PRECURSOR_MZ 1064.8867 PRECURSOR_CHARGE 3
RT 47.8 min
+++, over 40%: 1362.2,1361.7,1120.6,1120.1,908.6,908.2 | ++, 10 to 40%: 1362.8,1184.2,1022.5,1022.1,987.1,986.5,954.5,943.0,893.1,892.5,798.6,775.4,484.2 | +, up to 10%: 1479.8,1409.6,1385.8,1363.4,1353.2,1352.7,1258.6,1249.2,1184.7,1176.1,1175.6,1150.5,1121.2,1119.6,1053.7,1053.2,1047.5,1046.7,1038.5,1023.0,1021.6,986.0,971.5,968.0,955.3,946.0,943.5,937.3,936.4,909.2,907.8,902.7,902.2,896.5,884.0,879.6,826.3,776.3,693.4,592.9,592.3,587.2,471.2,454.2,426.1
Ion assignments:
1385.8 y7
693.4 y7++
892.5 y11++
943.0 y12++
986.5 y13++
1022.1 y14++
1120.1 y16++
1184.2 y17++
1361.7 y20++
908.2 y20+++
471.2 b5
826.3 b8
954.5 b9
1150.5 b11
454.2 b5-NH3
936.4 b9-H2O
955.3 b9 iso1
Peptide matches:
- AGDNIPEEQPVASTPTTVSDGENK[TMTpro]K[TMTpro], probability 0.90
Modified residues: a TMTpro tag on K24 and a TMTpro tag on K25
Calculated mass: 3191.6443 Da
Precursor mass error: -1.9 ppm
Share of listed intensity explained: 45%
Backbone bonds with an ion: 8 of 24
Observed mass: 3191.638 Da
Residues whose order the peaks leave open: A1-I5, P6-E8, P10-V11, P15-V18, S19-K25

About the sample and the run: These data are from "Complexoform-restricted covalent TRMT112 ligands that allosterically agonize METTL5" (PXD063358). The sample was sourced from Homo sapiens. Conditions of this sample: strain: Ramos; material: cells; extract: streptavidin enrichment of probe-labelled proteins (protein-directed ABPP); method: TMT multiplex, MS3, Orbitrap; multiplexed conditions: DMSO or competitors FWG-1A, FWG-1B, FWG-2A, FWG-2B (50 µM, 3 h) followed by alkyne probes FWG-3A, FWG-3B, FWG-4A, FWG-4B (10 µM, 1 h); fraction: 04. The peptides come from proteins digested with trypsin. Fragmentation | CID. Fragment masses are of low resolution, good to about 0.5 m/z.